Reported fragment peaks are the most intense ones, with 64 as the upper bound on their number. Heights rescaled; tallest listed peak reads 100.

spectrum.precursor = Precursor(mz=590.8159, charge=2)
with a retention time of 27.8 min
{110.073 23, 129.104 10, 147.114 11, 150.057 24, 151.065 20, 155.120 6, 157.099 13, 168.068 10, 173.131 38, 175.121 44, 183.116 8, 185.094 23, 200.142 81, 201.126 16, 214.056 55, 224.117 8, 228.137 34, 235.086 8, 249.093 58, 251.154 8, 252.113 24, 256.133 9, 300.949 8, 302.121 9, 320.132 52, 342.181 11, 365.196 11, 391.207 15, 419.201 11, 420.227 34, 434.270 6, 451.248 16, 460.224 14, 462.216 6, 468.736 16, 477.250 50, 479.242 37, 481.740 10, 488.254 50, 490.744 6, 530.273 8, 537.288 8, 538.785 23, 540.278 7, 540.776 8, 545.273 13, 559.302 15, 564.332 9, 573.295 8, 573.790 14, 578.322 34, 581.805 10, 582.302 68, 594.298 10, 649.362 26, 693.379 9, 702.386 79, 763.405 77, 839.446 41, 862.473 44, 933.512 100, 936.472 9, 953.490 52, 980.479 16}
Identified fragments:
175.121  y1
488.254  y4
702.386  y6
839.446  y7
420.227  y7(2+)
953.490  y8
477.250  y8(2+)
228.137  b2
342.181  b3
479.242  b4
693.379  b6
936.472  y8-17
468.736  y8-17(2+)
462.216  b4-17
200.142  a2
451.248  a4
581.805  precursor-18(2+)
582.302  precursor-17(2+)
224.117  NH-28 internal
251.154  HI internal
252.113  NH internal
365.196  INH internal
110.073  immonium H
First choice: NINHITPTDR
How sure: confident, 99%
Elemental formula: C49H81N17O17
Share of listed intensity explained: 46%
Backbone bonds with an ion: 5 of 9
Measured neutral mass: 1179.617 Da
Residues the ladder does not order: N1-I2, I5-T6, P7-D9
Probably mixed in: TM[Oxidation]AVNAGSSSLK (2+), giving y1 147.114, b2 249.093, b3 320.132, b4 419.201, y6 578.322, y7 649.362, y8 763.405, y9 862.473, y10 933.512

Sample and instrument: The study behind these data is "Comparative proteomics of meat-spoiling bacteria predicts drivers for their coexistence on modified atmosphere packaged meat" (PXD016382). Sample details: material: bacterial cells; medium: meat simulation medium; time: exponential growth phase. Protease for the digest: trypsin. The instrument in this experiment was Q Exactive HF-X; ions were fragmented by HCD.